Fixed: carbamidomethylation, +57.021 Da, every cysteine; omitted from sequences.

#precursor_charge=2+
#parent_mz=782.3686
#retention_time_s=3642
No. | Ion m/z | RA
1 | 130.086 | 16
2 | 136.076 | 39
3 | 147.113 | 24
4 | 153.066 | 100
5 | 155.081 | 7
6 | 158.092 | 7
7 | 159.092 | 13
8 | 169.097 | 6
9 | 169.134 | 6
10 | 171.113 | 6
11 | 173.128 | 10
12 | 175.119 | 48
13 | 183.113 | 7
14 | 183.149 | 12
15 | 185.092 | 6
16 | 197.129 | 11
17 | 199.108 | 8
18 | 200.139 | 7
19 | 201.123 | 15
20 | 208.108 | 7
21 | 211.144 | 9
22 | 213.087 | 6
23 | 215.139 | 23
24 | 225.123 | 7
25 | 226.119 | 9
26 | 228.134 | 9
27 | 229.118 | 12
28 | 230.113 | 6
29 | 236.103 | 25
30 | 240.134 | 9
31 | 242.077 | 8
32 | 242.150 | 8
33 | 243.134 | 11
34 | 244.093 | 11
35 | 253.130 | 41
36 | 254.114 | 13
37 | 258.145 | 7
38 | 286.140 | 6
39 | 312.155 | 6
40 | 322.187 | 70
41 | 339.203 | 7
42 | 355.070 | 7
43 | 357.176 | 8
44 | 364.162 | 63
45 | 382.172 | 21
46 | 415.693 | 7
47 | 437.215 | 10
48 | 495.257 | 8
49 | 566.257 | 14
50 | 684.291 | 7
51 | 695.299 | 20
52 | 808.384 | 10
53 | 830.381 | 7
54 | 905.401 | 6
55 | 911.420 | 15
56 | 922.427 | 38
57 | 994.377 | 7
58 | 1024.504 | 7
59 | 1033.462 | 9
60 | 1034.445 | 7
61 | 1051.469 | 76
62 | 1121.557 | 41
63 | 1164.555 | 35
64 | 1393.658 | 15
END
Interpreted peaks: 175.119 y_1 +R, 322.187 y_2 +F, 437.215 y_3 +D, 566.257 y_4 +E, 695.299 y_5 +E, 808.384 y_6 +I, 922.427 y_7 +N, 1051.469 y_8 +E, 1164.555 y_9 +I, 1393.658 y_11 +TQ, 158.092 y_1-NH3, 905.401 y_7-NH3, 1033.462 y_8-H2O, 1034.445 y_8-NH3, 153.066 b_2-H2O, 254.114 b_3-H2O, 382.172 b_4-H2O, 495.257 b_5-H2O, 200.139 internal NI-CO, 215.139 internal IE-CO, 225.123 internal IE-H2O, 228.134 internal NI, 230.113 internal TQ, 242.150 internal QI, 243.134 internal IE, 244.093 internal EN, 357.176 internal IEN
Top candidate: (ac)-AGTQIENIEEDFR - almost certain
Modifications: acetylation on the N-terminus
Calculated monoisotopic mass: 1562.7213 Da
Precursor error: +0.9 ppm
Bond coverage: 10 of 12
Neutral mass: 1562.723 Da
Residues the ladder does not order: A1-G2, T3-Q4

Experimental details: In terms of species, the sample is from Homo sapiens. Conditions of this sample: clinical group: histologically normal; time: fetal; material: heart; extract: SDS-PAGE gel protein fractionation; method: gel fractionation, LTQ Orbitrap Velos; fraction: 09. The sample was digested using trypsin. Fragmentation = HCD.